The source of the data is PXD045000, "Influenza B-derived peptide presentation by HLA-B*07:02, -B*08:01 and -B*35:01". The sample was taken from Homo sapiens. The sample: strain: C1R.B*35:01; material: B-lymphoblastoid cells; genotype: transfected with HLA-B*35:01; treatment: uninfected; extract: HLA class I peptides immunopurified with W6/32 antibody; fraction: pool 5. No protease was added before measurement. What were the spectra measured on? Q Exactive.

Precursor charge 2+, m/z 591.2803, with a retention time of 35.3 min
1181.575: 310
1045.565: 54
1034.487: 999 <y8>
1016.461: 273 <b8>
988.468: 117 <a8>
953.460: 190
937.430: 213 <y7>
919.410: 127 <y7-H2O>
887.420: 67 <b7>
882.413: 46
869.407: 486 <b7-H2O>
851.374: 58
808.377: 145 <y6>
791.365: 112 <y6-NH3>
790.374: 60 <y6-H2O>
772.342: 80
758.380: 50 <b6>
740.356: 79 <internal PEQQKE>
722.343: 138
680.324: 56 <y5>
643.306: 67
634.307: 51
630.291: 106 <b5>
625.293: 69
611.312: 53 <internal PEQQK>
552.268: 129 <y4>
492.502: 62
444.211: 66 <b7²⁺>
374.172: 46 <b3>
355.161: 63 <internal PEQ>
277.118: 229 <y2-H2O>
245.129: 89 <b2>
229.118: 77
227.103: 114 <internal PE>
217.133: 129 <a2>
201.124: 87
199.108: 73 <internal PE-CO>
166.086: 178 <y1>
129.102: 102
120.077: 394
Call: FPEQQKEEF, 0.99
PTMs: none | Bond coverage: 8 of 8 | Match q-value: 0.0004 | Precursor neutral mass: 1180.546 Da